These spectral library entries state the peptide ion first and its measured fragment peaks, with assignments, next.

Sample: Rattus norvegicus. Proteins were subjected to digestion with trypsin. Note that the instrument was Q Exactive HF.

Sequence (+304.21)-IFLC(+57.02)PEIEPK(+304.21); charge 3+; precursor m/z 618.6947
m=110.07 h=43
m=120.08 h=80 <imm. F>
m=136.08 h=38
m=159.09 h=27
m=172.07 h=25
m=199.11 h=144 <PE-CO internal>
m=201.12 h=38
m=209.09 h=25 <PE-H2O internal>
m=215.14 h=27 <EI-CO internal>
m=227.10 h=324 <PE internal>
m=229.12 h=52
m=230.08 h=24
m=230.17 h=70
m=243.13 h=29 <EI internal>
m=263.11 h=51
m=287.10 h=25
m=305.21 h=130 <whole tag>
m=323.23 h=37
m=340.19 h=64 <PEI internal>
m=375.71 h=40
m=376.21 h=58
m=387.13 h=58 <C(+57.02)PE internal>
m=388.29 h=89
m=390.30 h=65 <a1>
m=418.30 h=245 <b1>
m=419.22 h=24
m=419.72 h=27
m=448.23 h=28
m=450.32 h=45
m=451.32 h=319 <y1>
m=469.23 h=43 <PEIE internal>
m=480.24 h=39
m=505.33 h=61
m=547.37 h=40
m=548.37 h=1000 <y2>
m=565.37 h=410 <b2>
m=605.39 h=42
m=610.35 h=67
m=611.35 h=84
m=650.46 h=53 <a3>
m=659.40 h=184 <y3-H2O>
m=677.41 h=85 <y3>
m=678.45 h=557 <b3>
m=695.48 h=30
m=747.47 h=164
m=750.41 h=47
m=751.41 h=66
m=790.50 h=68 <y4>
m=803.46 h=54
m=810.49 h=156 <a4>
m=838.48 h=582 <b4>
m=991.48 h=32
m=1008.50 h=57
m=1016.59 h=46 <y6>
m=1036.58 h=30 <a6>
m=1064.58 h=202 <b6>
m=1079.65 h=45
m=1106.51 h=38
m=1123.53 h=59
m=1134.50 h=42
m=1207.77 h=37
m=1219.59 h=24
m=1235.76 h=56
m=1236.61 h=45
Confidence in the match: high

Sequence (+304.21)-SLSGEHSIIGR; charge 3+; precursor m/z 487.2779
m=110.07 h=777 <imm. H>
m=112.09 h=38 <imm. R-NH3>
m=152.08 h=38
m=158.09 h=86 <y1-NH3>
m=173.13 h=582 <LS-CO internal>
m=175.12 h=172 <y1>
m=201.12 h=110 <LS internal>
m=215.11 h=83 <y2-NH3>
m=225.10 h=61 <HS internal>
m=230.17 h=40
m=232.14 h=137 <y2>
m=257.15 h=45
m=270.15 h=50
m=305.21 h=37 <whole tag>
m=323.22 h=448
m=328.20 h=77 <y3-NH3>
m=345.22 h=193 <y3>
m=358.19 h=31
m=364.25 h=93 <a1>
m=435.24 h=38
m=440.28 h=37
m=449.27 h=42
m=451.32 h=41
m=458.31 h=302 <y4>
m=466.29 h=63
m=527.33 h=37 <y5-H2O>
m=545.34 h=1000 <y5>
m=550.32 h=62
m=555.32 h=48
m=578.31 h=137
m=649.38 h=68 <b4>
m=664.39 h=158 <y6-H2O>
m=665.38 h=33 <y6-NH3>
m=682.40 h=664 <y6>
m=708.42 h=44
m=750.43 h=180 <a5>
m=778.43 h=259 <b5>
m=811.44 h=56 <y7>
m=850.45 h=44 <y8-H2O>
m=868.46 h=210 <y8>
m=887.49 h=250 <a6>
m=897.47 h=52 <b6-H2O>
m=915.48 h=134 <b6>
m=937.48 h=238 <y9-H2O>
m=955.50 h=33 <y9>
m=974.52 h=43 <a7>
m=984.51 h=68 <b7-H2O>
m=994.51 h=45
m=1002.52 h=127 <b7>
m=1085.57 h=87
m=1097.59 h=31 <b8-H2O>
m=1103.58 h=36
m=1104.58 h=153
m=1119.59 h=35
m=1131.58 h=31
m=1137.60 h=98
m=1155.61 h=71
m=1241.69 h=63
m=1258.70 h=60
m=1259.70 h=94
m=1285.69 h=33
m=1303.70 h=136
m=1441.81 h=128
m=1459.82 h=237 <p>
Confidence in the match: high

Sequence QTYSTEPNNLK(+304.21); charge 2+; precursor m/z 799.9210
m=136.08 h=304 <imm. Y>
m=140.07 h=37
m=153.07 h=38
m=171.08 h=41
m=184.11 h=42
m=185.09 h=54
m=194.09 h=29
m=202.12 h=38 <a2>
m=212.10 h=149 <b2-H2O>
m=213.09 h=42 <b2-NH3>
m=223.11 h=21 <YS-CO internal>
m=230.11 h=96 <b2>
m=230.17 h=28
m=231.10 h=20 <TE internal>
m=233.09 h=22 <YS-H2O internal>
m=237.12 h=22 <TY-CO internal>
m=251.10 h=21 <YS internal>
m=265.12 h=23 <TY internal>
m=282.11 h=20
m=300.12 h=31
m=305.21 h=35 <whole tag>
m=316.13 h=23
m=326.15 h=65 <PNN internal>
m=330.15 h=37
m=334.14 h=34
m=348.15 h=26
m=357.15 h=34
m=358.14 h=72
m=375.17 h=70 <b3-H2O>
m=376.15 h=45 <b3-NH3>
m=388.29 h=48
m=393.18 h=42 <b3>
m=435.19 h=27
m=439.23 h=26 <PNNL internal>
m=444.19 h=24
m=445.17 h=48
m=451.32 h=390 <y1>
m=462.20 h=30 <b4-H2O>
m=463.18 h=35 <b4-NH3>
m=527.22 h=22
m=528.21 h=36
m=545.24 h=37
m=546.22 h=27
m=563.25 h=23 <b5-H2O>
m=564.40 h=158 <y2>
m=660.38 h=22
m=661.42 h=21 <y3-NH3>
m=674.28 h=41
m=678.45 h=141 <y3>
m=692.29 h=51 <b6-H2O>
m=775.46 h=36 <y4-NH3>
m=792.49 h=102 <y4>
m=803.46 h=58
m=872.52 h=142 <y5-NH3>
m=889.54 h=1000 <y5>
m=1000.57 h=61 <y6-H2O>
m=1018.59 h=66 <y6>
m=1119.63 h=53 <y7>
m=1189.64 h=23 <y8-NH3>
m=1206.67 h=65 <y8>
m=1425.71 h=31
m=1443.90 h=24
m=1580.82 h=41
m=1600.02 h=32
Confidence in the match: high

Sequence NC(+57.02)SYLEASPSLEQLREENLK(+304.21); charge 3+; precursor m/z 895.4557
m=115.05 h=52
m=136.08 h=80 <imm. Y>
m=184.07 h=34
m=223.11 h=35 <SY-CO internal>
m=230.17 h=54
m=243.13 h=38 <LE internal>
m=247.09 h=48 <a2>
m=249.16 h=26
m=251.10 h=43 <SY internal>
m=253.09 h=100
m=254.08 h=32
m=258.05 h=74 <b2-NH3>
m=271.10 h=56
m=275.08 h=426 <b2>
m=305.21 h=30 <whole tag>
m=327.08 h=35
m=344.10 h=275 <b3-H2O>
m=362.11 h=137 <b3>
m=393.12 h=41 <C(+57.02)SY-H2O internal>
m=411.13 h=44 <C(+57.02)SY internal>
m=451.32 h=106 <y1>
m=479.17 h=29
m=490.14 h=34
m=497.18 h=26 <a4>
m=507.17 h=163 <b4-H2O>
m=525.18 h=43 <b4>
m=564.40 h=37 <y2>
m=638.26 h=29 <b5>
m=678.45 h=55 <y3>
m=807.49 h=28 <y4>
m=936.53 h=36 <y5>
m=1092.63 h=40 <y6>
m=1333.78 h=101 <y8>
m=1462.82 h=76 <y9>
m=1575.90 h=37 <y10>
m=1599.85 h=73
m=1603.87 h=181
m=1662.94 h=75 <y11>
m=1686.88 h=54
m=1690.90 h=128
m=1742.96 h=69 <y12-NH3>
m=1757.92 h=56
m=1759.97 h=58
m=1759.99 h=1000 <y12>
m=1761.94 h=104
m=1829.00 h=65 <y13-H2O>
m=1847.02 h=707 <y13>
m=1872.96 h=33
m=1886.96 h=45
m=1890.98 h=114
m=1900.04 h=68 <y14-H2O>
m=1918.06 h=825 <y14>
m=2000.05 h=32
m=2004.06 h=78
m=2029.09 h=177 <y15-H2O>
m=2047.10 h=759 <y15>
m=2124.16 h=30
m=2142.17 h=55 <y16-H2O>
m=2160.18 h=566 <y16>
m=2170.17 h=32
m=2305.24 h=28 <y17-H2O>
m=2323.25 h=219 <y17>
m=2392.27 h=40 <y18-H2O>
m=2410.28 h=254 <y18>
Confidence in the match: high